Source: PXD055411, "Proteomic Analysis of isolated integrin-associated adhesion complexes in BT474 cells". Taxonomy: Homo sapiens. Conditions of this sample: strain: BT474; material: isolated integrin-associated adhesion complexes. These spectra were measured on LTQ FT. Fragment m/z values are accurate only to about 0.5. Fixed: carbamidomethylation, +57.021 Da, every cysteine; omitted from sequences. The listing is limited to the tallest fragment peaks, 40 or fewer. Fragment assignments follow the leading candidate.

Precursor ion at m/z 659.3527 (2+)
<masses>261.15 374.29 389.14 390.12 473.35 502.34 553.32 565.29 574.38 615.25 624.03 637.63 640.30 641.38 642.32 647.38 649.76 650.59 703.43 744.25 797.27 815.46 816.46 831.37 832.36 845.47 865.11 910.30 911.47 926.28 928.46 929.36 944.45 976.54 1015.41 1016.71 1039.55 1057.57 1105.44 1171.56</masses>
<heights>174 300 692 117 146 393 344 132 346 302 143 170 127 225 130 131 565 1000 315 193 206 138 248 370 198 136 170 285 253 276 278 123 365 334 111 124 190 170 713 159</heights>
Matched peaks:
m/z 703.43: y5
m/z 831.37: y6 +Q
m/z 944.45: y7 +L
m/z 374.29: b3 +LFL
m/z 615.25: b5 +LQ
m/z 1171.56: b9
m/z 261.15: y2 or b2
m/z 1039.55: b8-H2O or y8-H2O
m/z 1057.57: y8 or b8
m/z 650.59: precursor-H2O^2
m/z 832.36: y6+i
Putative peptide: LFLLQKS[+79.9663]FNK
Match probability: 95%
Could also be: none
Modified residues: phosphorylation on S7
Elemental formula: C60H97N14O17P
Precursor error: +1.1 ppm
Share of listed intensity explained: 33%
Stretches of unproven order: L1-L3, K6-N9